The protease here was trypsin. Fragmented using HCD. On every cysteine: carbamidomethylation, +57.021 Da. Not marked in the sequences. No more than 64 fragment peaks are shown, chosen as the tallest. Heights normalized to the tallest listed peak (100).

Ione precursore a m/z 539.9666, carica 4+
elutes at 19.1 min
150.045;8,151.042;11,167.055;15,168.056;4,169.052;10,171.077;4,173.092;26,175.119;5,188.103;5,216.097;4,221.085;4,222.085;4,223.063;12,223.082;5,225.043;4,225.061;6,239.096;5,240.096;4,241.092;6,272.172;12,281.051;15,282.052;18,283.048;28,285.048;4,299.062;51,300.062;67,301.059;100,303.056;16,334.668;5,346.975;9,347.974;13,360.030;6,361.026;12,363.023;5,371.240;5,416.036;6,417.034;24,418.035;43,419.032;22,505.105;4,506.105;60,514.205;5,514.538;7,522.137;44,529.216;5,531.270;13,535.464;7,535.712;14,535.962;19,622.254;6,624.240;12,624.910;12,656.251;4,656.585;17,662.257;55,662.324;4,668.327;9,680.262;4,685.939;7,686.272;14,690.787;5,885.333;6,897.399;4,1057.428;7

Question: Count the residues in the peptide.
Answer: Peptide length = 17 residues.

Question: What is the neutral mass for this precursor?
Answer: Take the m/z, subtract 1.00728, multiply what remains by 4, and you get 2155.837 Da.

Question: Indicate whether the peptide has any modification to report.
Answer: No modification to report.

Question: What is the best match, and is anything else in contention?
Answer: {"TANTNDCHWCNDHCVPR": "high"}

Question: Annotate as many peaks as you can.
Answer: b2 173.092 | y1 175.119 | y2 272.172 | y5++ 334.668 | y3 371.240 | y11+++ 514.205 | y11+++ iso1 514.538 | y8++ 529.216 | y4 531.270 | p-H2O++++ 535.464 | p-NH3++++ 535.712 | p-NH3++++ iso1 535.962 | y9++ 622.254 | y14+++ 624.240 | y15+++ 662.257 | y5 668.327 | y16+++ 685.939 | y16+++ iso1 686.272 | y10++ 690.787 | y13++ 885.333 | y7 897.399 | y8 1057.428

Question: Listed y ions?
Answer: y1, y2, y3, y4, y5, y7, y8, y9, y10, y11, y13, y14, y15 and y16.

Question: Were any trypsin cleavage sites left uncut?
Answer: Zero missed sites.

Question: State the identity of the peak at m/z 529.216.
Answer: The peak at m/z 529.216 is the ion y8++, which here means the last 8 residues (CNDHCVPR), charge 2+.